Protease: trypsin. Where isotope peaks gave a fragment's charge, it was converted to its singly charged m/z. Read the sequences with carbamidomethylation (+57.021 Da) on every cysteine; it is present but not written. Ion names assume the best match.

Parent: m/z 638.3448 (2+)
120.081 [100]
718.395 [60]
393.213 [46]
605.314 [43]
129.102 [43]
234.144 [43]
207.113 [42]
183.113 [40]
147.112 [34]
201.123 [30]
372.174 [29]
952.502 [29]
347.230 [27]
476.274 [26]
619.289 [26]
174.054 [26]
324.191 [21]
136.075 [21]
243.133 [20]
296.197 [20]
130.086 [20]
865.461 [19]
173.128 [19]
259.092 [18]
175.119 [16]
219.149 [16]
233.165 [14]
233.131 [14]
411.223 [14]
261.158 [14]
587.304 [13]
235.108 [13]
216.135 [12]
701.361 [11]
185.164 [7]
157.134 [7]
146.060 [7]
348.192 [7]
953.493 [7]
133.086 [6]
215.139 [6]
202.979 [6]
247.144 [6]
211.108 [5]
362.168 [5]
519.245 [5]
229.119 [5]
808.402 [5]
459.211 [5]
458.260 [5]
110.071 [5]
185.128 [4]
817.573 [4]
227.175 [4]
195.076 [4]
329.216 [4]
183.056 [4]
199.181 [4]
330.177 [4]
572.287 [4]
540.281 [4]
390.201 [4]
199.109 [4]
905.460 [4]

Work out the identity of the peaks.
immonium F at 120.08 | y1-H2O at 129.10 | y1-NH3 at 130.09 | y1 at 147.11 | internal-IS-CO at 173.13 | a2 at 183.11 | internal-IS at 201.12 | internal-SF-CO at 207.11 | b2 at 211.11 | internal-IE-CO at 215.14 | y2-H2O at 216.14 | internal-FI-CO at 233.17 | y2 at 234.14 | internal-SF at 235.11 | internal-IE at 243.13 | internal-EE at 259.09 | internal-FI at 261.16 | a3 at 296.20 | b3 at 324.19 | y3-H2O at 329.22 | y3 at 347.23 | internal-ISF at 348.19 | internal-IEE at 372.17 | internal-FIE at 390.20 | b4-H2O at 393.21 | b4 at 411.22 | y4-H2O at 458.26 | internal-EELS at 459.21 | y4 at 476.27 | internal-FIEE at 519.25 | b5-H2O at 540.28 | y5-H2O at 587.30 | y5 at 605.31 | y6-NH3 at 701.36 | y6 at 718.40 | y7 at 865.46 | y8 at 952.50

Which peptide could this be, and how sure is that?
(-17.03)-QVISFIEELSK
Certainty: 99%
Not ruled out: none close

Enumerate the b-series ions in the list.
b2, b3 and b4.

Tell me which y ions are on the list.
y1, y2, y3, y4, y5, y6, y7 and y8.